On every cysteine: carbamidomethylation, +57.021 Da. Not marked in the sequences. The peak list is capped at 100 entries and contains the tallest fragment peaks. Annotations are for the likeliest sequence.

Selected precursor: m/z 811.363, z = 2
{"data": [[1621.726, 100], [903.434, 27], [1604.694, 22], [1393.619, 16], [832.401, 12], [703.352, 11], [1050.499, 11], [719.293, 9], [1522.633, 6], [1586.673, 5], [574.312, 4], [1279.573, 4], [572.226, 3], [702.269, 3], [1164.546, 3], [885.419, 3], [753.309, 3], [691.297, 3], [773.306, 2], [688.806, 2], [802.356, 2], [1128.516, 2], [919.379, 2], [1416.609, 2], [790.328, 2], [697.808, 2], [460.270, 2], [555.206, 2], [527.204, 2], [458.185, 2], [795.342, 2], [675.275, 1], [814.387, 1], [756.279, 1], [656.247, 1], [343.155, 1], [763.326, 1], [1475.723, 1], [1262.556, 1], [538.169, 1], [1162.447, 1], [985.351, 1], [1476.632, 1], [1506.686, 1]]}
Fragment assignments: 343.155 = b3, 458.185 = b4, 460.270 = y4, 555.206 = b5-NH3, 572.226 = b5, 574.312 = y5, 688.806 = y12-NH3++, 691.297 = a6, 702.269 = b6-NH3, 703.352 = y6, 719.293 = b6, 753.309 = y13-NH3++, 773.306 = b7-NH3, 790.328 = b7, 802.356 = p-H2O++, 814.387 = y7-H2O, 832.401 = y7, 885.419 = y8-H2O, 903.434 = y8, 919.379 = b8, 1050.499 = y9, 1162.447 = b10, 1164.546 = y10, 1262.556 = y11-NH3, 1279.573 = y11, 1393.619 = y12, 1522.633 = y13, 1621.726 = p
Plausible peptides:
1. VENDNFAEENEALK: almost certain
Formula: C68H104N18O28; Theoretical neutral mass: 1620.7267 Da; Intensity explained: 84%; Bond coverage: 10 of 13; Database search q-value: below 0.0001; Source protein: GTPase-activating protein GYP5 (PDIGIT_LOCUS1644, A0A9W4XEC2); Species: Periconia digitata

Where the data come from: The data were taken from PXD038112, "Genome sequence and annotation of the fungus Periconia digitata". The sample derives from Periconia digitata. Recorded for this sample: strain: Y3 (CNCM I-4278); material: mycelium. The protease used was trypsin. Instrument of acquisition: timsTOF Pro.